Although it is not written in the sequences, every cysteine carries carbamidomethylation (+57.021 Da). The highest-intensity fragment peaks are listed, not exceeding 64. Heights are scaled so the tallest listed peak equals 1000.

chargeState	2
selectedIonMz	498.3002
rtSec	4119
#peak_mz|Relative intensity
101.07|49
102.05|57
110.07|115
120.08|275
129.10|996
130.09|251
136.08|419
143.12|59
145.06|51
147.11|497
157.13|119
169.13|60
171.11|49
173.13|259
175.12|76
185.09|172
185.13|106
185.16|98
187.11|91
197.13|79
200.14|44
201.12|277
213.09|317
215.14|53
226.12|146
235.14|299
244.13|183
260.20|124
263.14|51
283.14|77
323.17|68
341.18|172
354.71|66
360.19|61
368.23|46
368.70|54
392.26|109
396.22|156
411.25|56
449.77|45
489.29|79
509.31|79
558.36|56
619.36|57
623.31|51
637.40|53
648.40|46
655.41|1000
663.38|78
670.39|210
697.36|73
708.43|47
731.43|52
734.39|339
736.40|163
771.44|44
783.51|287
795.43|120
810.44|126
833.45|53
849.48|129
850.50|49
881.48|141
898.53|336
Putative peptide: PDKPANLLK (near certain)
Modifications: none | Mass error: +4.7 ppm | Bonds covered: 7 of 8 | Peptide ends: one end was not made by the enzyme | Residues the ladder does not order: A5-N6
Fragment ions: 129.10 y1-H2O; 130.09 y1-NH3; 147.11 y1; 185.09 a2; 213.09 b2; 260.20 y2; 283.14 int(PAN); 323.17 b3-H2O; 341.18 b3; 360.19 b7-NH3++; 368.70 b7++; 392.26 y7++; 396.22 int(PANL); 449.77 y8++; 489.29 parent-H2O++; 509.31 int(PANLL); 558.36 y5; 623.31 b6; 655.41 y6; 736.40 b7; 783.51 y7; 849.48 b8; 898.53 y8

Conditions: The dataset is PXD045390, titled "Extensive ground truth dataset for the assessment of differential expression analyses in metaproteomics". For digestion, trypsin was used. Data were collected with HCD fragmentation on Orbitrap Exploris 480.